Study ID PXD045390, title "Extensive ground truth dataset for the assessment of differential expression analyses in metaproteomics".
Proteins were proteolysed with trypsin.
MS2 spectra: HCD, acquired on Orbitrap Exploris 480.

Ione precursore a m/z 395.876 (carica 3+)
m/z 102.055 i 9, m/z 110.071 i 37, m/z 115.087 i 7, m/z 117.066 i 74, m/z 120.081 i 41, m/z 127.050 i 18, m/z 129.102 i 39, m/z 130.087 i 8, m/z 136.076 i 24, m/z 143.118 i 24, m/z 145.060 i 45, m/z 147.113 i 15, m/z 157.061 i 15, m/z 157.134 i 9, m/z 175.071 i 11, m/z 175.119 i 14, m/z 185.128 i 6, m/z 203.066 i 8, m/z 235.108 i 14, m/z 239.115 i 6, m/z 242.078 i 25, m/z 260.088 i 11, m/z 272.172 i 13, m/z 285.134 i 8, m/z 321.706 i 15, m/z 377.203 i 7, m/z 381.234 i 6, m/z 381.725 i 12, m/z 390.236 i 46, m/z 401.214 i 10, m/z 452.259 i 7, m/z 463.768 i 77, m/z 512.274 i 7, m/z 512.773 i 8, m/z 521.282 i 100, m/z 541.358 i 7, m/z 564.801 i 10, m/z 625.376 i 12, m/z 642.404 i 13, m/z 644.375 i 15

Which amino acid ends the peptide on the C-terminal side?
Arginine [R].

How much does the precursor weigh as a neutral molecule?
A neutral mass of 1184.606 Da follows from (m/z − 1.00728) × 3.

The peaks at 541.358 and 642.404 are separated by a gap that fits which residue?
Difference 101.046, in line with threonine (T) (residue mass 101.048).

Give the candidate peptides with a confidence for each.
1. GSDFHTIRPR [99%]

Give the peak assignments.
110.071 is immonium H; 117.066 is a2+; 120.081 is immonium F; 127.050 is b2-H2O+; 145.060 is b2+; 175.071 is internal SD-CO; 175.119 is y1+; 203.066 is internal SD; 239.115 is internal HT; 242.078 is b3-H2O+; 260.088 is b3+; 272.172 is y2+; 285.134 is internal FH; 321.706 is y5++; 381.234 is y6-H2O++; 381.725 is y6-NH3++; 390.236 is y6++; 463.768 is y7++; 512.274 is y8-H2O++; 512.773 is y8-NH3++; 521.282 is y8++; 541.358 is y4+; 564.801 is y9++; 625.376 is y5-NH3+; 642.404 is y5+

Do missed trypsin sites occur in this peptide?
None present.

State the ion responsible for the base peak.
Assignment for m/z 521.282: y8++, i.e. the last 8 residues (DFHTIRPR), charge 2+.

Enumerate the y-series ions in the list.
y1, y2, y4, y5, y6, y7, y8 and y9.

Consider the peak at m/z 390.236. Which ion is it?
Ion y6++ is the peak at m/z 390.236: the last 6 residues (HTIRPR), charge 2+.